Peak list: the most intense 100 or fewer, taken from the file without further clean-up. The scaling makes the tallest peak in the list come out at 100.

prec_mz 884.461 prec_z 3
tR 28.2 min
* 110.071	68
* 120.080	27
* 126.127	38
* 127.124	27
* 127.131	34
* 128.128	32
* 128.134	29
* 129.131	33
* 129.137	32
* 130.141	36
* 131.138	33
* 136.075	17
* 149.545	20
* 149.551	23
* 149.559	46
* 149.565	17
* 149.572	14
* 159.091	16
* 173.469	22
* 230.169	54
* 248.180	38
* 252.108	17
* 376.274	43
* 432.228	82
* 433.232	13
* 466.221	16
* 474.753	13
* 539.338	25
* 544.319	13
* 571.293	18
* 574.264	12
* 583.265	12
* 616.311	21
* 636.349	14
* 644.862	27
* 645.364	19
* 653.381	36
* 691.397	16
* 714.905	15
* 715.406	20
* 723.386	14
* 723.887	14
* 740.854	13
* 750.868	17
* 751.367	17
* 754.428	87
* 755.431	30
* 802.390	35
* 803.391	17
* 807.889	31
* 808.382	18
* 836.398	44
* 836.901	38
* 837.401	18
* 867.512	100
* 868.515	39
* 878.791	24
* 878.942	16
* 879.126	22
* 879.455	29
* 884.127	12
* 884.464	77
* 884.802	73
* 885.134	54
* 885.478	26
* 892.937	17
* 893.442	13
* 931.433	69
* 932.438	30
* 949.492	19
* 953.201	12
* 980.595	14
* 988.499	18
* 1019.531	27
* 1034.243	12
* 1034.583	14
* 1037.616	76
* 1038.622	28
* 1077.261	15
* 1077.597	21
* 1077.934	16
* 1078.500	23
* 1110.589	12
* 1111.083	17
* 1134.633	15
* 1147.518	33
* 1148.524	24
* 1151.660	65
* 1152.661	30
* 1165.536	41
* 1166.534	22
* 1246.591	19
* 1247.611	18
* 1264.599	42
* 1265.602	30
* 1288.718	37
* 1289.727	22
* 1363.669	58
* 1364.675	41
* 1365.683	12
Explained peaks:
y1+	376.274
y2+	539.338
y3+	653.381
y4+	754.428
y5+	867.512
y6+	980.595
y7+	1037.616
y8+	1151.660
y9+	1288.718
y9++	644.862
y17++	1110.589
b2+	432.228
b4+	616.311
b5+	802.390
b6+	931.433
b7+	1078.500
b8+	1165.536
b9+	1264.599
b10+	1363.669
b11++	750.868
b12++	807.889
b13++	836.398
b14++	892.937
b15++	949.492
y3-NH3+	636.349
y8-NH3+	1134.633
b8-H2O+	1147.518
b9-H2O+	1246.591
precursor-NH3+++	878.791
precursor+++	884.464
HN internal	252.108
imm H	110.071
imm F	120.080
imm Y	136.075
imm W	159.091
whole tag	230.169
reporter ion	126.127
reporter ion	127.124
reporter ion	127.131
reporter ion	128.128
reporter ion	128.134
reporter ion	129.131
reporter ion	129.137
reporter ion	130.141
reporter ion	131.138
b2+ 13C	433.232
y9++ 13C	645.364
b11++ 13C	751.367
y4+ 13C	755.431
b5+ 13C	803.391
b13++ 13C	836.901
b13++ 13C2	837.401
y5+ 13C	868.515
precursor-NH3+++ 13C	879.126
precursor-NH3+++ 13C2	879.455
precursor+++ 13C	884.802
precursor+++ 13C2	885.134
b14++ 13C	893.442
b6+ 13C	932.438
y7+ 13C	1038.622
y17++ 13C	1111.083
b8-H2O+ 13C	1148.524
y8+ 13C	1152.661
b8+ 13C	1166.534
b9+ 13C	1265.602
y9+ 13C	1289.727
b10+ 13C	1364.675
b10+ 13C2	1365.683
What it could be: {"(tmt)-SDPSWEFSVVHNGIITNYK(tmt)": 0.99}
Modified residues: a TMT 6/10/11-plex tag on the N-terminus and a TMT 6/10/11-plex tag on K19
Elemental formula: C116[13C]8H185N27[15N]2O35
Calculated mass: 2650.3797 Da
Backbone bonds with an ion: 16 of 18
Species: Chaetomium thermophilum

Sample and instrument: The sample was taken from Thermochaetoides thermophila. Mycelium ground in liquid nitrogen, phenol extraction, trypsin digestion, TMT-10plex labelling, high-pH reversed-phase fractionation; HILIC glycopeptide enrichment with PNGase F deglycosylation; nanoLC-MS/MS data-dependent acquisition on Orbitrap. Proteolytic enzyme: trypsin. Fragmentation: HCD; instrument: Q Exactive Plus.